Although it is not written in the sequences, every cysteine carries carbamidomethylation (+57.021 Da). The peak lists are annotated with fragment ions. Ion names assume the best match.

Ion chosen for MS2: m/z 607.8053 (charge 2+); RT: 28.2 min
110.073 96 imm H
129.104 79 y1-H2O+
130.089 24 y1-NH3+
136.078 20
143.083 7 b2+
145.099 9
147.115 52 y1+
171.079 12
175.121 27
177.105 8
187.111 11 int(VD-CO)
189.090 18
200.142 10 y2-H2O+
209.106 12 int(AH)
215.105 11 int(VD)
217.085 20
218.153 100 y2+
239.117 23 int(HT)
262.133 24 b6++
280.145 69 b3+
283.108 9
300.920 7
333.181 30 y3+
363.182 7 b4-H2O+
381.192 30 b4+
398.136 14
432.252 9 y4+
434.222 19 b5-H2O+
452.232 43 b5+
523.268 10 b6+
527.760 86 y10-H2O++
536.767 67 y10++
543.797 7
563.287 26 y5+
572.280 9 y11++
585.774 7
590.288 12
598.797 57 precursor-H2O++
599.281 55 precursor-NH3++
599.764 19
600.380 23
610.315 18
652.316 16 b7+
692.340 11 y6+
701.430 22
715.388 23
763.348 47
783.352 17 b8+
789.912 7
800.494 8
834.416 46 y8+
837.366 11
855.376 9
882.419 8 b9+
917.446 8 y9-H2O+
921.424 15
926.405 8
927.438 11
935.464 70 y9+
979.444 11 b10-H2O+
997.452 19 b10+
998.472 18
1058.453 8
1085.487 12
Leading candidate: AAHTAAEMVDAK
Posterior probability: 99%
Not ruled out: none
Monoisotopic mass: 1213.5761 Da; Error: +16.4 ppm; Backbone bonds with an ion: 11 of 11; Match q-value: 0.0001; Protein: Ribosomal RNA small subunit methyltransferase G (rsmG, A0A1D2KFJ5); Residues: 174-185; Residues whose order the peaks leave open: none

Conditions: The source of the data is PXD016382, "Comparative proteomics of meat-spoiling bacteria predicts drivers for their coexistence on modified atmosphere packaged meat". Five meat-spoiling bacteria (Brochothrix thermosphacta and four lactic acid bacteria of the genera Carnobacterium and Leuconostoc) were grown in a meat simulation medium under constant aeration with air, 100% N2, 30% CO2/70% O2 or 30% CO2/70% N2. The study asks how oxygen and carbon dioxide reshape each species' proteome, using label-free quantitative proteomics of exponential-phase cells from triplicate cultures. Conditions of this sample: material: bacterial cells; medium: meat simulation medium; time: exponential growth phase. Proteolysis was carried out with trypsin. The spectra come from Q Exactive HF-X, and fragmentation was by HCD.